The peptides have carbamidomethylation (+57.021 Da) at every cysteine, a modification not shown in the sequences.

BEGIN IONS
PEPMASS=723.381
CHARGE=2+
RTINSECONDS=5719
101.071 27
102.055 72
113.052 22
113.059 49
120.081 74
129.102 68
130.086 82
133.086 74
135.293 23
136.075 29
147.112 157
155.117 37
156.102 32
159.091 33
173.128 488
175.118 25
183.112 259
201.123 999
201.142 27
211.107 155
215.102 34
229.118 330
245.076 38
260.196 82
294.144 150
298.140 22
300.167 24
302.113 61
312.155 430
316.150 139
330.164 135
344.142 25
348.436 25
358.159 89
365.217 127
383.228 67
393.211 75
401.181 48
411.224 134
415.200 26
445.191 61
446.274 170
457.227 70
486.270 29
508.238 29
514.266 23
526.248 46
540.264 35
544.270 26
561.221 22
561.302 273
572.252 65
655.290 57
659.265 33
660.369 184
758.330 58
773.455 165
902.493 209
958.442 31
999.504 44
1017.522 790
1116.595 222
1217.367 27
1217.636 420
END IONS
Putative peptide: EVTVDELVDWIK, probability 99%
Theoretical neutral mass: 1444.7450 Da
Explained intensity: 75%
Backbone bonds with an ion: 10 of 11
Neutral mass: 1444.747 Da
Order taken from the database: E1-V2
Peak assignments: a1 = 102.055, y1-H2O = 129.102, y1-NH3 = 130.086, y1 = 147.112, Imm-W = 159.091, a2 = 201.123, b2-H2O = 211.107, internal-VD = 215.102, b2 = 229.118, internal-DE = 245.076, y2 = 260.196, internal-TVD-H2O = 298.140, internal-DW = 302.113, b3-H2O = 312.155, internal-TVD = 316.150, b3 = 330.164, internal-VDE = 344.142, internal-DEL = 358.159, internal-VDW = 401.181, b4-H2O = 411.224, internal-DWI = 415.200, internal-TVDE = 445.191, y3 = 446.274, internal-VDEL = 457.227, internal-LVDW = 514.266, b5-H2O = 526.248, y4 = 561.302, b6-H2O = 655.290, y5 = 660.369, y6 = 773.455, y7 = 902.493, y8-H2O = 999.504, y8 = 1017.522, y9 = 1116.595, y10 = 1217.636

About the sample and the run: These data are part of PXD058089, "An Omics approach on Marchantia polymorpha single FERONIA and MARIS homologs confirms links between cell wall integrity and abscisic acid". Organism(s): Marchantia polymorpha. Sample details: run type: fraction series; material: thallus with rhizoids; pooled conditions: Tak-1, Tak-2, Mpfer-1, Mpmri-1; extract: strong cation exchange fractionation; fraction: SCX fraction 6. The proteins were cleaved with trypsin. Measured on Q Exactive Plus (HCD).